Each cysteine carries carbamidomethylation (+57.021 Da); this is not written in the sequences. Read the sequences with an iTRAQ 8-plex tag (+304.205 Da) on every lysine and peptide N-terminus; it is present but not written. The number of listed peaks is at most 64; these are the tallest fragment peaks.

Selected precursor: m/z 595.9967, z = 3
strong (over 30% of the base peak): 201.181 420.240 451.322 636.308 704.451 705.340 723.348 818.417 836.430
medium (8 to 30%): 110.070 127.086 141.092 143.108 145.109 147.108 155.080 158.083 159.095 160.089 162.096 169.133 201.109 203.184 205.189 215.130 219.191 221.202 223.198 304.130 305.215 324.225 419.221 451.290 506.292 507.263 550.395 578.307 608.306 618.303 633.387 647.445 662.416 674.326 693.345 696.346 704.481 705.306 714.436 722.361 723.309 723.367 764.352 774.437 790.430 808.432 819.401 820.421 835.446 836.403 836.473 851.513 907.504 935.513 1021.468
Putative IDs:
1. DSESLVM[+15.9949]GPVK | 0.99
PTMs: oxidation on M7 | Elemental formula: C63[13C]14H132N18[15N]2O25S | Calculated monoisotopic mass: 1784.9804 Da | Intensity explained: 52% | Cleavages seen: 10 of 10 | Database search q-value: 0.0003 | From protein: E3 ubiquitin-protein ligase (DTX3L, A0ABI7Z3F3) | Position in protein: 356-366 | Order taken from the database: none
Interpreted peaks: 127.09 -> int(GP-CO) | 155.08 -> int(GP) | 305.22 -> whole tag | 324.23 -> y3^2 | 420.24 -> b1 | 451.32 -> y1 | 507.26 -> b2 | 550.40 -> y2 | 618.30 -> b3-H2O | 636.31 -> b3 | 647.45 -> y3 | 704.45 -> y4 | 705.34 -> b4-H2O | 723.35 -> b4 | 808.43 -> a5 | 818.42 -> b5-H2O | 836.43 -> b5 | 907.50 -> a6 | 935.51 -> b6

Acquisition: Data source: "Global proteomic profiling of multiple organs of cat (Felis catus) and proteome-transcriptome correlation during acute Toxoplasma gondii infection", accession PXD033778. Taxon: Felis catus. Sample conditions: time: 7 days post-infection. The protein sample was treated with trypsin for digestion. Spectra from TripleTOF 5600.